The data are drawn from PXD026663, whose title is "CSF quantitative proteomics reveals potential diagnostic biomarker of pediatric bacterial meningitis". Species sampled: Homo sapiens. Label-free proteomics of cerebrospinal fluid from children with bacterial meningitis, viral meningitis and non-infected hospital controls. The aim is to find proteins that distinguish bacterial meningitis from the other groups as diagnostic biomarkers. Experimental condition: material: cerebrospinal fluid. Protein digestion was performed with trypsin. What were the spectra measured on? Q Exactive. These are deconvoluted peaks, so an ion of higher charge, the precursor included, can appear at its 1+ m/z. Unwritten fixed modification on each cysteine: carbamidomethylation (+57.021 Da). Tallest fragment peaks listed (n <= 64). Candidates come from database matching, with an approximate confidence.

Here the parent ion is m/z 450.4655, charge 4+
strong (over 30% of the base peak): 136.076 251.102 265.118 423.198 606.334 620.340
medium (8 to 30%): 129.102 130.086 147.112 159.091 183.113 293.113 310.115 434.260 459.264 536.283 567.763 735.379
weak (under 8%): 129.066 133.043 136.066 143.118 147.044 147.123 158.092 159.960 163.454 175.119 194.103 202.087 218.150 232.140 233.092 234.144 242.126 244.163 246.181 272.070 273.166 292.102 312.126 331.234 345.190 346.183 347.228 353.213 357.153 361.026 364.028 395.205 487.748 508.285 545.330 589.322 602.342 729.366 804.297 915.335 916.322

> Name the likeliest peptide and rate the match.
HGDLLECADDRADLAK
Estimated confidence: almost certain, 99%

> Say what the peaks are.
b4 at 423.198; b3 at 310.115; y1 at 147.112; y1-H2O at 129.102; y1-NH3 at 130.086; b5 at 536.283; y10²⁺ at 567.763; a4 at 395.205; y9²⁺ at 487.748; imm(C(cam)) at 133.043; a5 at 508.285; b3-H2O at 292.102; y2 at 218.150; y3 at 331.234

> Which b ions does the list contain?
b3, b4 and b5.

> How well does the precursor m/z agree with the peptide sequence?
The theoretical value, m/z 450.4652, yields a relative error of +0.7 ppm.

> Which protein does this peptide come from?
Albumin (ALB, P02768), residues 271 to 286; number of other genes with the same peptide: 1.